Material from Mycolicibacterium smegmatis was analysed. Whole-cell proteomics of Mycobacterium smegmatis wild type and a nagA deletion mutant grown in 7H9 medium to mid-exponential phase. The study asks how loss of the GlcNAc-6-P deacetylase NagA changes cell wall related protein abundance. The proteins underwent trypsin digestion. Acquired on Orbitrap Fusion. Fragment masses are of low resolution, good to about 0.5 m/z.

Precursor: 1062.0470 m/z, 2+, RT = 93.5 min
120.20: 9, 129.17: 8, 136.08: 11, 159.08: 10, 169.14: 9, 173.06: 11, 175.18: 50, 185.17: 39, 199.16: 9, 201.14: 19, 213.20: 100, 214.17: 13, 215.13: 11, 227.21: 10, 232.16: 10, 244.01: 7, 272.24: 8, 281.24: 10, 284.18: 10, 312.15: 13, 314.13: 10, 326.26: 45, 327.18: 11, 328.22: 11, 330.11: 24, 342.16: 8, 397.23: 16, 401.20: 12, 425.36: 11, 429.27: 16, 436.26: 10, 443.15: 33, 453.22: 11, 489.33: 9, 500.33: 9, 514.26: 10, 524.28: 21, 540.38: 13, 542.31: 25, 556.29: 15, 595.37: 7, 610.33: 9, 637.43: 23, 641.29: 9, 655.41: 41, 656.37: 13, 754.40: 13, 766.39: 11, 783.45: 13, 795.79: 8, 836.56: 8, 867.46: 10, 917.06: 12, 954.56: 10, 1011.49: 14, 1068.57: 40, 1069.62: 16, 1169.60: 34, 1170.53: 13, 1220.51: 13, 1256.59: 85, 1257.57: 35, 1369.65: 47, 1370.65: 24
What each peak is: 213.20 (b2); 1256.59 (y12); 175.18 (y1); 1369.65 (y13); 326.26 (b3); 655.41 (b6); 1068.57 (y10); 185.17 (a2); 1257.57 (y12 13C); 1169.60 (y11); 1370.65 (y13 13C); 637.43 (b6-H2O or y5); 524.28 (y4); 1069.62 (y10 13C); 1011.49 (y9); 540.38 (b5); 656.37 (b6 13C); 754.40 (b7); 1170.53 (y11 13C); 453.22 (y3); 136.08 (Y immonium); 766.39 (y6); 425.36 (b4); 867.46 (y7 or b8); 954.56 (b9 or y8); 436.26 (y3-NH3); 272.24 (y2-H2O)
Best match: VLLVDDVISTGGSTEIAYDR
Confidence: confident
Modifications: none | Calculated monoisotopic mass: 2122.0794 Da | Mass error: +0.0 ppm | Intensity explained: 63% | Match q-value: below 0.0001 | Organism: Mycolicibacterium smegmatis | Neutral mass: 2122.079 Da | Order not shown by the fragments: V1-L2, G12-T14, E15-I16, Y18-D19